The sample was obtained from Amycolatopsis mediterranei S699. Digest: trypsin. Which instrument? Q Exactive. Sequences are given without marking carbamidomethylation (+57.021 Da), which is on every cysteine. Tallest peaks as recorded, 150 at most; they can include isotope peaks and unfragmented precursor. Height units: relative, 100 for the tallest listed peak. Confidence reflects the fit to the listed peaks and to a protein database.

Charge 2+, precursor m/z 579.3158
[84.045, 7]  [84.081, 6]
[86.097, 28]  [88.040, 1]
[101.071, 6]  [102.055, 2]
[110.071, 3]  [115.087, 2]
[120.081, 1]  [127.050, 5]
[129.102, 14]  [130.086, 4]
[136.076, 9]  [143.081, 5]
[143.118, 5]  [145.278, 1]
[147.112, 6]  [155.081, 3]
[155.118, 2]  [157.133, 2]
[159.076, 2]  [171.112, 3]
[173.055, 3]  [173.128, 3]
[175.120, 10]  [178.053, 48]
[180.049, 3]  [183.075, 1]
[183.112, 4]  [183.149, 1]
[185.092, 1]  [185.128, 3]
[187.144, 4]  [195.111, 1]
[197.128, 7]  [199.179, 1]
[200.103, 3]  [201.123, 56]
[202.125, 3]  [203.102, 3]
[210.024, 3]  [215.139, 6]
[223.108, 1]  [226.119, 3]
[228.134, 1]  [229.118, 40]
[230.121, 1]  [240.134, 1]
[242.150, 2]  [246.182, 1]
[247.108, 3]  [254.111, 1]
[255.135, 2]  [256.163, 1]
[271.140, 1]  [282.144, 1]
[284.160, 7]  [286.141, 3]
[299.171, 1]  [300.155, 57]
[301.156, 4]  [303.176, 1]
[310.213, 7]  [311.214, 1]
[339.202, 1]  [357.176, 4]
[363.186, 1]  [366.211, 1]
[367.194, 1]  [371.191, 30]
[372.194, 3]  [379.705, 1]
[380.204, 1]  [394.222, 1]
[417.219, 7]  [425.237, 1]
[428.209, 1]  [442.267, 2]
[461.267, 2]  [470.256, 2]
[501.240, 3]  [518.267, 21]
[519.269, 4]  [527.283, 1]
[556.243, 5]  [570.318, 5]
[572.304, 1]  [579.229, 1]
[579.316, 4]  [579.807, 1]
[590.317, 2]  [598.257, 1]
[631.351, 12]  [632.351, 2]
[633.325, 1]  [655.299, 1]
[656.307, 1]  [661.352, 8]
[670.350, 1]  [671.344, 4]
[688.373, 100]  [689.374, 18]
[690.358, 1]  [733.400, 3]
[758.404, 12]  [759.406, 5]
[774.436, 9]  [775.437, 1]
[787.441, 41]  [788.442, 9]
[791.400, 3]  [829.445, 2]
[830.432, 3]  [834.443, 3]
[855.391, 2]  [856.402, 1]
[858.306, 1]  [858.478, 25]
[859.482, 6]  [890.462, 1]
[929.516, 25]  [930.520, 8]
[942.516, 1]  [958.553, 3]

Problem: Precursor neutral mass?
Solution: Evaluating 2 × (m/z − 1.00728) gives 1156.617 Da.

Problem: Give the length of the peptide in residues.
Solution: A total of 11 residues.

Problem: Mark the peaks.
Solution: 175.120 -> y(1) +R, 303.176 -> y(2) +Q, 417.219 -> y(3) +N, 518.267 -> y(4) +T, 631.351 -> y(5) +I, 688.373 -> y(6) +G, 787.441 -> y(7) +V, 394.222 -> y(7)²⁺, 858.478 -> y(8) +A, 929.516 -> y(9) +A, 229.118 -> b(2) +DI, 300.155 -> b(3) +A, 371.191 -> b(4) +A, 470.256 -> b(5) +V, 527.283 -> b(6) +G, 501.240 -> y(4)-NH3, 671.344 -> y(6)-NH3, 282.144 -> b(3)-H2O, 88.040 -> a(1), 201.123 -> a(2), 442.267 -> a(5), 579.316 -> prec²⁺, 115.087 -> internal AA-CO, 143.081 -> internal AA, 143.118 -> internal AV-CO, 157.133 -> internal IA-CO, 171.112 -> internal AV, 185.128 -> internal IA, 187.144 -> internal IT-CO, 197.128 -> internal IT-H2O, 215.139 -> internal IT, 228.134 -> internal AVG, 242.150 -> internal AAV, 256.163 -> internal IAA, 299.171 -> internal AAVG, 84.045 -> immonium Q-NH3, 86.097 -> immonium L/I, 101.071 -> immonium Q, 202.125 -> a(2)+i, 230.121 -> b(2)+i, 301.156 -> b(3)+i, 372.194 -> b(4)+i, 519.269 -> y(4)+i, 632.351 -> y(5)+i, 689.374 -> y(6)+i, 788.442 -> y(7)+i, 859.482 -> y(8)+i, 930.520 -> y(9)+i

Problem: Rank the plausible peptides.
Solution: {"DIAAVGITNQR": 0.99}
Probably co-isolated: QAAILAEGGSIK [z=2] - 147.112 -> y(1), 200.103 -> b(2), 271.140 -> b(3), 590.317 -> y(6), 661.352 -> y(7), 774.436 -> y(8), 958.553 -> y(10)